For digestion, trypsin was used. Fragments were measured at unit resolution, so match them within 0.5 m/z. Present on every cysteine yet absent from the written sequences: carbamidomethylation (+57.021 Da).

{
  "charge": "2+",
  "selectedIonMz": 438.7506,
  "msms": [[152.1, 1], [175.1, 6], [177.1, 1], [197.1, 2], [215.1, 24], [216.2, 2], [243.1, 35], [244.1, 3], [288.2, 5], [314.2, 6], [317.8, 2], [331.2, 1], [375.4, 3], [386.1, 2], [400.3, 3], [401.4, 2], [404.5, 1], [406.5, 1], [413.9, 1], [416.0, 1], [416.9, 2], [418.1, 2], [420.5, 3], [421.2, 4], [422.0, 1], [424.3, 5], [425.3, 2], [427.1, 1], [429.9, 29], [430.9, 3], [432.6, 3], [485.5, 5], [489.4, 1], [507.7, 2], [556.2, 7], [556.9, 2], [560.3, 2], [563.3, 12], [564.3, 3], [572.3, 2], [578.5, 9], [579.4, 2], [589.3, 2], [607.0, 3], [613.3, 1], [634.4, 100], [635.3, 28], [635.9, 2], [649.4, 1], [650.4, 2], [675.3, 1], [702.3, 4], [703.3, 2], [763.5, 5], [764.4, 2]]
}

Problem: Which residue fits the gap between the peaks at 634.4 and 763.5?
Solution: The peaks are 129.1 apart, matching glutamate (E) with residue mass 129.0.

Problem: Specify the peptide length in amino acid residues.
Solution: Residue count: 7.

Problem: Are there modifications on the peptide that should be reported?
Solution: None.

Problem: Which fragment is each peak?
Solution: 634.4 y5 | 243.1 b2 | 429.9 p-18^2 | 635.3 y5 isotope | 215.1 a2 | 563.3 y4 | 314.2 b3 | 175.1 y1 | 763.5 y6 | 288.2 y2 | 424.3 b4-18 | 702.3 b6 | 564.3 y4 isotope | 317.8 y5^2 | 589.3 b5 | 764.4 y6 isotope | 703.3 b6 isotope

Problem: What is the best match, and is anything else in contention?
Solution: LEAQFLR
Reliability: 98%
Close rivals: none in contention

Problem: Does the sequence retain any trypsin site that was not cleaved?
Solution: Zero missed sites.

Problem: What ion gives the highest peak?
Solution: The identity of the m/z 634.4 peak is y5: the last 5 residues (AQFLR), charge 1+.

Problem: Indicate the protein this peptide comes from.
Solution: Caffeoyl-CoA O-methyltransferase (A0A8W8I2V8), residues 96 to 102 (shared; other genes: 4).

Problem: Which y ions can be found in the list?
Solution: y1, y2, y4, y5 and y6.